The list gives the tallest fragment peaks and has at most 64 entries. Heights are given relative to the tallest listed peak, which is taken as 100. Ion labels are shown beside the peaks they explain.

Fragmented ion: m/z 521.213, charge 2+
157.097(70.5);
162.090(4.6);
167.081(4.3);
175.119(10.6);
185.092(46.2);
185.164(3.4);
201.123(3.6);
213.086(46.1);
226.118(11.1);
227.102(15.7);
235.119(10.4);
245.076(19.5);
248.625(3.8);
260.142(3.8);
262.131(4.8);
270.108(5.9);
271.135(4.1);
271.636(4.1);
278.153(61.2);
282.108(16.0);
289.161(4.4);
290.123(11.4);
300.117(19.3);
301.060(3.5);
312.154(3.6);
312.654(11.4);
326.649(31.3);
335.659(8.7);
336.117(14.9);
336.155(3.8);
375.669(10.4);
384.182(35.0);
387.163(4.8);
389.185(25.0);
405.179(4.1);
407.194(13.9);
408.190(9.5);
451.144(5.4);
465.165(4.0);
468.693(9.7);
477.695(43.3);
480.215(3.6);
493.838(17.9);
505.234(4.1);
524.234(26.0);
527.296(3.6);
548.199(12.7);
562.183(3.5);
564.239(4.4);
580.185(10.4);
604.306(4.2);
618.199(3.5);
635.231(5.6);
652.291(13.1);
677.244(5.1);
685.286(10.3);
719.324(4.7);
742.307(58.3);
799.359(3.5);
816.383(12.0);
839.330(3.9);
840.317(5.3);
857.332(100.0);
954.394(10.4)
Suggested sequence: no confident match

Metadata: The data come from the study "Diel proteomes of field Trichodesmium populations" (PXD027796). Experimental condition: organism: Trichodesmium; material: colonies of mixed morphology; setting: open ocean surface, subtropical Atlantic; extract: SDS protein extract, tryptic digest. Digest: trypsin. The instrument in this experiment was Q Exactive HF.